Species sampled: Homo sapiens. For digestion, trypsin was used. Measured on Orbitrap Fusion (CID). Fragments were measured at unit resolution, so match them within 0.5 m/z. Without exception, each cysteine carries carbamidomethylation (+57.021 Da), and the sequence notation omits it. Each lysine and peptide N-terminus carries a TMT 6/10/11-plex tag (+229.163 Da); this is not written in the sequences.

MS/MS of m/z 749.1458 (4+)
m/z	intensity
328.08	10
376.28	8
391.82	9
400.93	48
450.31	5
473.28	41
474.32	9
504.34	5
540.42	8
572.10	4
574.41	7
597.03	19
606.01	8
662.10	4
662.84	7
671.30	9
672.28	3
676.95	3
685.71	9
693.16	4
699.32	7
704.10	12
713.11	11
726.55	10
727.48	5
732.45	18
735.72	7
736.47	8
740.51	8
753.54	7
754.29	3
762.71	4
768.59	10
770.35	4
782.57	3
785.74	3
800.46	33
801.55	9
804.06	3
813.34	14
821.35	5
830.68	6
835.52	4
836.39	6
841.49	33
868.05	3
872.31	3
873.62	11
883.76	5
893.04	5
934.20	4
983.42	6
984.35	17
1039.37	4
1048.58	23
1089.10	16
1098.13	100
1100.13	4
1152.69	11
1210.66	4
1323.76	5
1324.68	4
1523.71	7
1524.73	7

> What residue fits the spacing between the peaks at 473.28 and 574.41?
Peak-to-peak difference 101.13; matches threonine (T), residue mass 101.05.

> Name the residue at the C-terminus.
K, that is, lysine.

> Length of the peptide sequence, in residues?
Residue count: 23.

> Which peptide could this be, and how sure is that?
1. DSSSMMQTLLTVTQNVEVPETPK: near certain, 99%

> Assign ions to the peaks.
| m/z | ion |
|---|---|
| 376.28 | y1 |
| 400.93 | y5^2+ |
| 450.31 | y6^2+ |
| 473.28 | y2 |
| 474.32 | y2 iso1 |
| 574.41 | y3 |
| 685.71 | y10^2+ |
| 704.10 | b11-H2O^2+ |
| 713.11 | b11^2+ |
| 753.54 | b12-H2O^2+ |
| 782.57 | y5-H2O |
| 785.74 | y12^2+ |
| 800.46 | y5 |
| 801.55 | y5 iso1 |
| 804.06 | b13-H2O^2+ |
| 813.34 | b13^2+ |
| 934.20 | b15^2+ |
| 983.42 | b16^2+ |
| 1323.76 | b10 |
| 1324.68 | b10 iso1 |
| 1523.71 | b12 |
| 1524.73 | b12 iso1 |

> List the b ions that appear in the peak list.
b10, b11, b12, b13, b15 and b16.

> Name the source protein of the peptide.
Melanoma-associated antigen D2 (MAGED2, Q9UNF1), residues 22 to 44.